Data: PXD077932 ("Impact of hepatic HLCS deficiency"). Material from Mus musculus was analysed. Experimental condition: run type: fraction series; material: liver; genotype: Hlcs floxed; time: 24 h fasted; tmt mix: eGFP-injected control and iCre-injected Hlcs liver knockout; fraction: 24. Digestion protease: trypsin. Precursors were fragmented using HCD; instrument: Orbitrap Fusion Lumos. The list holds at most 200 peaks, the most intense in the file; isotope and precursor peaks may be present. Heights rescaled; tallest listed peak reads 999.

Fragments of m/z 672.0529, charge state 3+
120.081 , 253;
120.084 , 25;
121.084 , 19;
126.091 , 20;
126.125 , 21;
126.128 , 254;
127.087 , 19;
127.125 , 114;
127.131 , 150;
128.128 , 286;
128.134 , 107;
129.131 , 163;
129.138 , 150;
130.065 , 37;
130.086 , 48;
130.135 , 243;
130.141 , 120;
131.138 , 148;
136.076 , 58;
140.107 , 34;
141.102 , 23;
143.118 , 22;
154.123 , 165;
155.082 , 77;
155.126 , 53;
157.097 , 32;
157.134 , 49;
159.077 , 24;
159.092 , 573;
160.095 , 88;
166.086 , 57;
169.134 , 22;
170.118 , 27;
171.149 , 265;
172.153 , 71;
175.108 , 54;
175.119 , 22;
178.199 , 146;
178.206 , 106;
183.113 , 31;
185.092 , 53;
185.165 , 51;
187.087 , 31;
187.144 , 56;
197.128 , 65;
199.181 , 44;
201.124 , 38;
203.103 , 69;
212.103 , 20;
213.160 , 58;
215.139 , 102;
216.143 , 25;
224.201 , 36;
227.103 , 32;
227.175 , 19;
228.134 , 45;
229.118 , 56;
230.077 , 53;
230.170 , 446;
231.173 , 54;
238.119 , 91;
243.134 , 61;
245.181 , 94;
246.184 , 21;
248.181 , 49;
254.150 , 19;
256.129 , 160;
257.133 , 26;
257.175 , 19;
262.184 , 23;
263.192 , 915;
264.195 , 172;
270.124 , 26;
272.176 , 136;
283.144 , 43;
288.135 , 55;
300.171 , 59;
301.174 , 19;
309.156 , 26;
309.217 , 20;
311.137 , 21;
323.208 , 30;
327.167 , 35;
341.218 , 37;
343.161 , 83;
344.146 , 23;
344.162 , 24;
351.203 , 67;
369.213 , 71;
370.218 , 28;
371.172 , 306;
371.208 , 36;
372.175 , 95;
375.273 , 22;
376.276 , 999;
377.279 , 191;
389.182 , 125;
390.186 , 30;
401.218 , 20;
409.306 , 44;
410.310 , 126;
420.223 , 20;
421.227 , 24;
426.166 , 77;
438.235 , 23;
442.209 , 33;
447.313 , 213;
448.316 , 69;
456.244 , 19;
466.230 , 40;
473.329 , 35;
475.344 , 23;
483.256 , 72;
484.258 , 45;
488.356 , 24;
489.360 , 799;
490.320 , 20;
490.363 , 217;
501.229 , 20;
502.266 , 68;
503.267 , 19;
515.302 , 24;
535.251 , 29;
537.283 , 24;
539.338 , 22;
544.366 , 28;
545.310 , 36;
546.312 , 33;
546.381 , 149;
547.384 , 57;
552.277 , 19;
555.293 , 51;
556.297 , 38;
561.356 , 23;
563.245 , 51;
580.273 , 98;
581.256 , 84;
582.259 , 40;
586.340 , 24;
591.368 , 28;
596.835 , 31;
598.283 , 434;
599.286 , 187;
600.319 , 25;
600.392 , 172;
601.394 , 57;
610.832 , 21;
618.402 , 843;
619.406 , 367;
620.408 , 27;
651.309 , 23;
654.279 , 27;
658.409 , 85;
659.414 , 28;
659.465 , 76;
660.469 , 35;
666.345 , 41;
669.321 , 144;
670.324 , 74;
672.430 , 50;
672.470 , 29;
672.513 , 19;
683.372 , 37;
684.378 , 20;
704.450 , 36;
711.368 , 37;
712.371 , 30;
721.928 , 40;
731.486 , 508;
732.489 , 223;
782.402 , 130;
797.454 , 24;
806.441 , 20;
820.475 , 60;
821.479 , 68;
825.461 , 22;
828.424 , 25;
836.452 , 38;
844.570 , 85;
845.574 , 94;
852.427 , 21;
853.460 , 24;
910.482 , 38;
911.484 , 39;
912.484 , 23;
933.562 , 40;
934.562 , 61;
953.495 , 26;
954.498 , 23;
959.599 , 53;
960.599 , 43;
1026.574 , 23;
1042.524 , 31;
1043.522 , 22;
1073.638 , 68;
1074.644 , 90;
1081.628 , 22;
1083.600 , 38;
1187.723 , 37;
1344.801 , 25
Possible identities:
1. TTWIAPGTLNDLLELK(+229.16) (prob. 99%)
Calculated monoisotopic mass: 2013.1349 Da
Bond coverage: 12 of 15
Protein: Aldehyde oxidase 3 (Aox3, G3X982)
Order taken from the database: A5-P6, G7-T8
Peak annotations: y1 (376.28), y3 (618.40), y2 (489.36), immonium W (159.09), y4 (731.49), cleaved tag (230.17), internal PGTLND (598.28), y3 13C (619.41), b3-18 (371.17), reporter (128.13), reporter (126.13), reporter (130.14), y4 13C (732.49), y2 13C (490.36), y1 13C (377.28), internal PGTLND 13C (599.29), y3-18 (600.39), reporter (129.13), internal PGT (256.13), reporter (127.13), reporter (129.14), reporter (131.14), internal WI-28 (272.18), b3 (389.18), reporter (130.14), reporter (127.13), reporter (128.13), internal TL (215.14), b3-18 13C (372.18), y2^2 (245.18), internal PGT-18 (238.12), y7 13C (1074.64), immonium W 13C (160.10), y5 (844.57), internal LND (343.16), internal PG (155.08), internal PGTLN (483.26), internal PGTL (369.21), b2 (203.10), y7 (1073.64), b4 (502.27), internal TL-18 (197.13), internal LE (243.13), internal WI (300.17), y3-18 13C (601.39), internal DL (229.12), internal TL-28 (187.14), internal TW (288.14), a2 (175.11), cleaved tag 13C (231.17), b2-18 (185.09), internal ND (230.08), y6 (959.60), b5-18 (555.29), internal LN (228.13), internal PGTLN 13C (484.26), internal LL-28 (199.18), y6 13C (960.60), internal DL-28 (201.12), b5-18 13C (556.30), internal WIA (371.21), internal APGT (327.17), b3 13C (390.19), internal PGTL 13C (370.22), y3 13C2 (620.41), internal PGT 13C (257.13), internal TW-18 (270.12), y10 (1344.80), internal TL 13C (216.14), b8 (828.42), internal GT (159.08), internal LND 13C (344.16), reporter (126.13), internal TWI (401.22), internal WI 13C (301.17), internal LNDL (456.24), b4 13C (503.27), internal LL (227.18), internal PG-28 (127.09)